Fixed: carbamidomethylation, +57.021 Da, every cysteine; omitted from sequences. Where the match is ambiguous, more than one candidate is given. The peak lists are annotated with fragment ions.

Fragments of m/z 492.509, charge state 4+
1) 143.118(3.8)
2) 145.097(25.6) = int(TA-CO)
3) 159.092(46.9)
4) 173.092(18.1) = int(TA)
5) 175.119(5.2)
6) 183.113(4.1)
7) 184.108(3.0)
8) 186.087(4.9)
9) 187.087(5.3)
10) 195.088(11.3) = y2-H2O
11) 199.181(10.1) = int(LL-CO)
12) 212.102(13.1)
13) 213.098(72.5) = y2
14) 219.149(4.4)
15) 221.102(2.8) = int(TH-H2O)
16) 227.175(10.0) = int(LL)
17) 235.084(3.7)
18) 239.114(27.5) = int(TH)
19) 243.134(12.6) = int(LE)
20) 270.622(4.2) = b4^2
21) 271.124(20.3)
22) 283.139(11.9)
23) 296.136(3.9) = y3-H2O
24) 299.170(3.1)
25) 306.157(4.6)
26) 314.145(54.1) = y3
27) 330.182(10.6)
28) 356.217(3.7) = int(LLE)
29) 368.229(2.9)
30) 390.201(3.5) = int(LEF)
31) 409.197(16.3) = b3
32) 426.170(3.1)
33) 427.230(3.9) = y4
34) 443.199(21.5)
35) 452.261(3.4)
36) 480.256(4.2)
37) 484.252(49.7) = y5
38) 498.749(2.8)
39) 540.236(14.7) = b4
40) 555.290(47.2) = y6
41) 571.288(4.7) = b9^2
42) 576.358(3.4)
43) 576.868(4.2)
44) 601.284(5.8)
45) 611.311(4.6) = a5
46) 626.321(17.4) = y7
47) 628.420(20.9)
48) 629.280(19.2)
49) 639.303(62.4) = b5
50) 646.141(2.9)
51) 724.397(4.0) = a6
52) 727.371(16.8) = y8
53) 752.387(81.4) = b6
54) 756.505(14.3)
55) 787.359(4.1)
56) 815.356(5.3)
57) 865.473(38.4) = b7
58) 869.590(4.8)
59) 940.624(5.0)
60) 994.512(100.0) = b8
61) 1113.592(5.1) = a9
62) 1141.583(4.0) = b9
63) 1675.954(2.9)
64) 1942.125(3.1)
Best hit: RDHMVLLEFVTAAGITHG [near certain]
Modifications: none | Theoretical neutral mass: 1966.0095 Da | Share of listed intensity explained: 72% | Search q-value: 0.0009 | Protein: Green fluorescent protein (GFP, P42212)

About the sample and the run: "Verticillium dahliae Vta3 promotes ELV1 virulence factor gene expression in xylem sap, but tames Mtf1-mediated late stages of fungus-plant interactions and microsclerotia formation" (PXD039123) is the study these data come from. Source species: Verticillium dahliae JR2. Mycelium grown 5 days in potato dextrose medium; protein extraction, GFP-Trap agarose pull-down, chloroform-methanol extraction, trypsin digest with RapiGest, StageTip cleanup; nanoLC-MS/MS on Q Exactive HF (HCD), MaxQuant/Perseus label-free analysis. Sample conditions: strain: JR2; material: mycelium; medium: potato dextrose medium; time: 5 days growth; extract: GFP-Trap pull-down eluate. The sample was digested using trypsin. The spectra were recorded on Q Exactive HF. Where isotope peaks gave a fragment's charge, it was converted to its singly charged m/z.